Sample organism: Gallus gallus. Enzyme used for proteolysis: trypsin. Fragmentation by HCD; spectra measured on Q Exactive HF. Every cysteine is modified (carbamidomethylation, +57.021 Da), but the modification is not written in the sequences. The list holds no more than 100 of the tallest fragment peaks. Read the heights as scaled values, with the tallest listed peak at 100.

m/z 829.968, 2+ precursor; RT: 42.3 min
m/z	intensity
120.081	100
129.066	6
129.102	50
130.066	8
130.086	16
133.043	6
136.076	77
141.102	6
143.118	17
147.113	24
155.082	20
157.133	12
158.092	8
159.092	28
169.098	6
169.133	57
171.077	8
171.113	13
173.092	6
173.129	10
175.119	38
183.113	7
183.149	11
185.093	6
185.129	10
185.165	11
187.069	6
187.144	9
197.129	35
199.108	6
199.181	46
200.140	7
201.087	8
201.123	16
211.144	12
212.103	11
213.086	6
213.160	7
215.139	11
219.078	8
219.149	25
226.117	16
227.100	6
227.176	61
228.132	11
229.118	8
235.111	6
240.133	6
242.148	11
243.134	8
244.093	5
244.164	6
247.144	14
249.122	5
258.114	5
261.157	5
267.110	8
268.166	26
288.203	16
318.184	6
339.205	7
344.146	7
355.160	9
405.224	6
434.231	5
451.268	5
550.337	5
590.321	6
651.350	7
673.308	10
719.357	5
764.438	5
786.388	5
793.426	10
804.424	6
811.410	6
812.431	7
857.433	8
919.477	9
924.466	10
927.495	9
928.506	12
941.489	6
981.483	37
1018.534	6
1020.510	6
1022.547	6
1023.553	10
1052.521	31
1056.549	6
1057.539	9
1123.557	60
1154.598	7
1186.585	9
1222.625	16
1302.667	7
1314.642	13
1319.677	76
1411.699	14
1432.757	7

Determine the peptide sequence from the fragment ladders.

For the precursor at m/z 829.968 in charge state 2+, the neutral mass is 1657.921 Da.

y ladder, starting at 19.018 for water plus a proton, read from the C-terminus:
y1 175.119: +156.101 = R
y2 288.203: +113.084 = L/I
y3 451.268: +163.065 = Y
y4 550.337: +99.069 = V
y6 793.426: +243.089 = a gap that may be D + Q, or E + N, or G + W (this step gives no order)
y7 924.466: +131.040 = M
y8 981.483: +57.017 = G
y9 1052.521: +71.038 = A
y10 1123.557: +71.036 = A
y11 1222.625: +99.068 = V
y12 1319.677: +97.052 = P
y13 1432.757: +113.080 = L/I
The whole peptide (MH+) lies 226.17 above the last y ion, matching possibly L/I + L/I

Combined: (226.17 Da)LPVAAGM(243.089 Da)VYLR. These steps give only the mass of each gap. Each L may be isoleucine.

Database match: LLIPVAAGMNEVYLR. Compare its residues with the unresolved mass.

LL accounts for the 226.17 gap (calc. 226.168).
NE accounts for the 243.089 gap (calc. 243.086).
Calculated mass 1657.923 Da; observed 1657.921 Da.

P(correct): 99%
Fragment ions:
175.119 y1
288.203 y2
451.268 y3
550.337 y4
793.426 y6
924.466 y7
981.483 y8
1052.521 y9
1123.557 y10
1222.625 y11
1319.677 y12
1432.757 y13
227.176 b2
158.092 y1-NH3
199.181 a2
242.148 VAA internal
268.166 PVA internal
339.205 PVAA internal
136.076 imm Y